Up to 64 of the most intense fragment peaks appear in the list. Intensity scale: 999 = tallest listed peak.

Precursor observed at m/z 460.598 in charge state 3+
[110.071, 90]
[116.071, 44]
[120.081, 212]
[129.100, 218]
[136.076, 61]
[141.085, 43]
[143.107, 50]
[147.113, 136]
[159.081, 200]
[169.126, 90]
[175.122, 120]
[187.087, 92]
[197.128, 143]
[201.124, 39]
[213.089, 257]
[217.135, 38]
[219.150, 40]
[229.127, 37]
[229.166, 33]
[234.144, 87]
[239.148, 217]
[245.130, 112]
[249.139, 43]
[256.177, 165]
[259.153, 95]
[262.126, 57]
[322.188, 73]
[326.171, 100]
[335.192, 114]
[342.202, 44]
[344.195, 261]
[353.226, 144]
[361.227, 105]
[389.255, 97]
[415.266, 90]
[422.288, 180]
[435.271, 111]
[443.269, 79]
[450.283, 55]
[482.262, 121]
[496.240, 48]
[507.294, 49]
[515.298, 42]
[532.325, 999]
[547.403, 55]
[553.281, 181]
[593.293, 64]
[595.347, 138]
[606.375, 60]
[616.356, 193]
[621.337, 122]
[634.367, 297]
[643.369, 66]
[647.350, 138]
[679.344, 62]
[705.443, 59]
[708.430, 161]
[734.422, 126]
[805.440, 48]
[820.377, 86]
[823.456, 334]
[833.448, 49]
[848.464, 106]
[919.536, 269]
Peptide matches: {"VRPPPSVDPLFR": "99%"}
Modifications: none; Chemical formula: C64H102N18O16; Matched intensity: 40%; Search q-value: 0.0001; Observed mass: 1378.772 Da; Order taken from the database: V1-R2, F11-R12
Ion assignments: {"y2": 322.188, "y3": 435.271, "y4": 532.325, "y5": 647.350, "y7": 833.448, "b2": 256.177, "b3": 353.226, "b4": 450.283, "b6": 634.367, "b8": 848.464, "y4-NH3": 515.298, "b2-NH3": 239.148, "b2-NH3++": 120.081, "b6-H2O": 616.356, "a4": 422.288, "a6": 606.375, "int(DPL)": 326.171, "int(PPSVD)": 496.240, "int(PPPSVD)": 593.293}

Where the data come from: The protease used was trypsin.